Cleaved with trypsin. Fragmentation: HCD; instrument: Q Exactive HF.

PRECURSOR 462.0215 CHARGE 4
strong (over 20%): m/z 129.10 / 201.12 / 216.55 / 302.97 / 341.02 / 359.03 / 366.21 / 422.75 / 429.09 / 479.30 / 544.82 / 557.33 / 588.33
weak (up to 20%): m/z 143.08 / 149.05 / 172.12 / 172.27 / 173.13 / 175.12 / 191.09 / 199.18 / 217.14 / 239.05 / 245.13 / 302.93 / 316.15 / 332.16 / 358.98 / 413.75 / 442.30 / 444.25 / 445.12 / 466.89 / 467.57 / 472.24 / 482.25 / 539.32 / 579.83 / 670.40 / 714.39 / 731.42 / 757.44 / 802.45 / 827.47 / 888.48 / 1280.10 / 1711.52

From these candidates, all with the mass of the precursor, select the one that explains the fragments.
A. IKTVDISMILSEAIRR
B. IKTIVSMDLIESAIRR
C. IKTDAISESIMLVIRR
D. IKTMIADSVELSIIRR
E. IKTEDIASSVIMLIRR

(A)
The counts of b and y ions that match are 13 for A, 7 for B, 2 for C, 2 for D and 2 for E.

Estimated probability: 99%
Marked peaks:
- 173.13: int TV-CO
- 175.12: y1
- 201.12: int TV
- 217.14: int MI-CO
- 245.13: int MI
- 316.15: int TVD
- 366.21: y6++
- 413.75: y7-H2O++
- 422.75: y7++
- 442.30: b4
- 479.30: y8++
- 539.32: b5-H2O
- 544.82: y9++
- 557.33: b5
- 588.33: y10++
- 670.40: b6
- 714.39: y6-NH3
- 731.42: y6
- 757.44: b7
- 802.45: y14++
- 827.47: y7-NH3
- 888.48: b8